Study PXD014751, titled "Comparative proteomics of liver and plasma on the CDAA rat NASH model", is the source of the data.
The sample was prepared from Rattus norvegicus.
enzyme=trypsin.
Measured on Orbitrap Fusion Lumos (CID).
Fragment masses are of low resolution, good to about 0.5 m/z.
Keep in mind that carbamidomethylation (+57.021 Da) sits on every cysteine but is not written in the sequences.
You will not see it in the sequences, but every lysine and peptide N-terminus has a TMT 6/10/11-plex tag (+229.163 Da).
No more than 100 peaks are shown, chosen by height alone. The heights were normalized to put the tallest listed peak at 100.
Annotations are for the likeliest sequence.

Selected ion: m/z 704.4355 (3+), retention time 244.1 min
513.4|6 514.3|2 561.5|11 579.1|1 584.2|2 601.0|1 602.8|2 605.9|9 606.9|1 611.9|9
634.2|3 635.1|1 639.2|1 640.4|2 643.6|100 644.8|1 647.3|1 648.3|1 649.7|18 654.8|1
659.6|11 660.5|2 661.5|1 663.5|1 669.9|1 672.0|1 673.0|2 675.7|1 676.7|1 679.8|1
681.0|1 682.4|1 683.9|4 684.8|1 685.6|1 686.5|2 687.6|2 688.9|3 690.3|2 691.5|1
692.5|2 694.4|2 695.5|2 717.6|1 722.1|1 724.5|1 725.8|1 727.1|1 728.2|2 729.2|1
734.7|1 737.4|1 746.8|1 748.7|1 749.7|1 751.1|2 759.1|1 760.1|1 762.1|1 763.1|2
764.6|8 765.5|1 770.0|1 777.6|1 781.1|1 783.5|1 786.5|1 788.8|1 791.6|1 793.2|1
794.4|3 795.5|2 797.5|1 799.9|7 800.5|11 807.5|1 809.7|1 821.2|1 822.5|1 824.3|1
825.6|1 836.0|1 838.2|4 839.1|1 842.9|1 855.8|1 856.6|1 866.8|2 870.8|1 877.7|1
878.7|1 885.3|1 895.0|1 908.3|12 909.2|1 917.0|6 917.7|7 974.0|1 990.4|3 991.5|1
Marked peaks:
- 794.4: y7
- 990.4: y9 +PV
- 799.9: y13²⁺
- 513.4: b3 +LGI
- 561.5: b7²⁺
- 659.6: b9²⁺ +PV
- 838.2: b12²⁺ +PLF
- 917.0: b14²⁺ +GT
- 908.3: b14-H2O²⁺
- 514.3: b3 iso1
- 991.5: y9 iso1
ID: LGIPGPKPVPLFGTIF (0.99)
Modified residues: only the fixed ones | Elemental formula: C99[13C]8H169N19[15N]2O22 | Precursor error: -5.4 ppm | Explained intensity: 20% | Cleavages seen: 5 of 15 | From protein: Cytochrome P450 3A18 (Cyp3a18, Q64581) | Location: 36-51 | Measured neutral mass: 2110.285 Da | Specificity: one end was not made by the enzyme | Order taken from the database: L1-I3, P4-K7, P8-V9, P10-F12, G13-T14, I15-F16